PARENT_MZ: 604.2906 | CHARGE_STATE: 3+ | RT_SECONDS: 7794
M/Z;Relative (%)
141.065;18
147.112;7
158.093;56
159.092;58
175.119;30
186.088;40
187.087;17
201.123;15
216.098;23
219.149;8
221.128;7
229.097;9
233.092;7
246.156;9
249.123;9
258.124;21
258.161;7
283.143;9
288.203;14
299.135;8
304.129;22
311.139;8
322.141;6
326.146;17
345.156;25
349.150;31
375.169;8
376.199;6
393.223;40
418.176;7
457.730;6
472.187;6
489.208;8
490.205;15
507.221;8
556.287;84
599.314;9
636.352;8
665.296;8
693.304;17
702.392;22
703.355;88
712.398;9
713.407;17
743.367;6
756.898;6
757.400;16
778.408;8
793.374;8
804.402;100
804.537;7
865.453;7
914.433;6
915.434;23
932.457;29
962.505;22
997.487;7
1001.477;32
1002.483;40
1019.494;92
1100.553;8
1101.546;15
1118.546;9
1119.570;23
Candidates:
1) NAYSAWVSQTFYFAR	very high
Mods: none
Molecular formula: C86H115N21O23
Calculated monoisotopic mass: 1809.8475 Da
Matched intensity: 73%
Backbone bonds with an ion: 12 of 14
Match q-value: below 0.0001
Order taken from the database: N1-A2, S4-A5
Matched peaks:
- a2+, 158.093
- imm. W, 159.092
- y1+, 175.119
- b2+, 186.088
- int. SQ, 216.098
- int. TF-CO, 221.128
- y2+, 246.156
- int. TF, 249.123
- int. AW, 258.124
- int. FY-CO, 283.143
- int. AYS-H2O, 304.129
- int. FY, 311.139
- int. AYS, 322.141
- int. SAW, 345.156
- b3+, 349.150
- y3-NH3+, 376.199
- y3+, 393.223
- b4-H2O+, 418.176
- y7-H2O++, 457.730
- b5-H2O+, 489.208
- b5+, 507.221
- y4+, 556.287
- b6+, 693.304
- y5+, 703.355
- y6+, 804.402
- y7-NH3+, 915.434
- y7+, 932.457
- y8-H2O+, 1001.477
- y8-H2O+ 13C, 1002.483
- y8+, 1019.494
- y9-H2O+, 1100.553
- y9-NH3+, 1101.546

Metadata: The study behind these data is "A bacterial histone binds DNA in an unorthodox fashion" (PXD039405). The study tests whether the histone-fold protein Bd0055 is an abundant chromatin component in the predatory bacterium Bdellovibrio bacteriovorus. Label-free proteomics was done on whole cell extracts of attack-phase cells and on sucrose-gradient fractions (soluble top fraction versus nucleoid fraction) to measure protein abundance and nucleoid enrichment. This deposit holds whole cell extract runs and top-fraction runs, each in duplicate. Experimental condition: organism: Bdellovibrio bacteriovorus; material: cells; extract: whole cell extract; method: Q Exactive, HCD, 120 min gradient. The peptides result from digestion with trypsin. Which fragmentation method? HCD.